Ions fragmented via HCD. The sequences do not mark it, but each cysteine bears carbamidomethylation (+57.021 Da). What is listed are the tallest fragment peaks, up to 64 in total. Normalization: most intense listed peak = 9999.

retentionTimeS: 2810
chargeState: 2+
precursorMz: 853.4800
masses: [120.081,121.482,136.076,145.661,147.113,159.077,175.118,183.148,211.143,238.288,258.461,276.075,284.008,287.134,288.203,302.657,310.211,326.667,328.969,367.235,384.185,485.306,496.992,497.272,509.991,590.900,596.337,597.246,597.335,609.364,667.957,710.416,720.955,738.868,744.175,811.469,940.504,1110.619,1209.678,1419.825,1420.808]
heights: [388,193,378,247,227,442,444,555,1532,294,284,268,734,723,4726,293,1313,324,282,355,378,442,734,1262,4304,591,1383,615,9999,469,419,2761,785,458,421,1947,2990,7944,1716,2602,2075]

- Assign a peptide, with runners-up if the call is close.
  TGQPLVGIETLPPDLR
Assignment confidence: firm, 99%

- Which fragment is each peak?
  159.08 → b2
175.12 → y1
183.15 → PL-CO internal
211.14 → PL internal
287.13 → b3
288.20 → y2
310.21 → PLV internal
367.24 → PLVG internal
384.19 → b4
497.27 → b5
596.34 → b6
597.34 → y5
609.36 → PLVGIE internal
710.42 → y6
811.47 → y7
940.50 → y8
1110.62 → y10
1209.68 → y11
1419.83 → y13

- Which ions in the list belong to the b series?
  b2, b3, b4, b5 and b6.